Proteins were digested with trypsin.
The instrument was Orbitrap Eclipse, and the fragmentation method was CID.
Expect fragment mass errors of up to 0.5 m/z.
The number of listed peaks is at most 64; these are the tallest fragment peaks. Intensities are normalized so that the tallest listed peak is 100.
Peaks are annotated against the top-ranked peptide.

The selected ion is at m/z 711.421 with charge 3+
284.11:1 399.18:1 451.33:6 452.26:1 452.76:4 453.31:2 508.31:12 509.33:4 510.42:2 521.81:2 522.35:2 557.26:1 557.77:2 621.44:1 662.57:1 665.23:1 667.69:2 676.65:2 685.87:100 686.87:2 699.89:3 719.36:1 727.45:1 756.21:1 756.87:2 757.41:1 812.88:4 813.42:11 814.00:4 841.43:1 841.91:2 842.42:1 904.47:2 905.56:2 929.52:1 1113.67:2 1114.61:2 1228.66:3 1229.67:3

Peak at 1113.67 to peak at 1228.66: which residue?
The difference is 114.99, which corresponds to aspartate (D), residue mass 115.03.

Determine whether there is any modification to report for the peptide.
Yes, record a TMTpro tag on the N-terminus and a TMTpro tag on K15.

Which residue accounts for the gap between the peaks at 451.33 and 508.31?
The spacing of 56.98 matches glycine (G), whose residue mass is 57.02.

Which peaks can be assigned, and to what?
451.33 is y1; 508.31 is y2; 904.47 is y6; 452.76 is y6++; 929.52 is b6; 521.81 is b7++; 1113.67 is b8; 1228.66 is b9; 756.87 is b12++; 812.88 is b13++; 841.91 is b14++; 452.26 is y1 M+1; 509.33 is y2 M+1; 905.56 is y6 M+1

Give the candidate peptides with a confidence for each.
(+304.21)-AIETPLLADPADLGK(+304.21) [confident, 99%]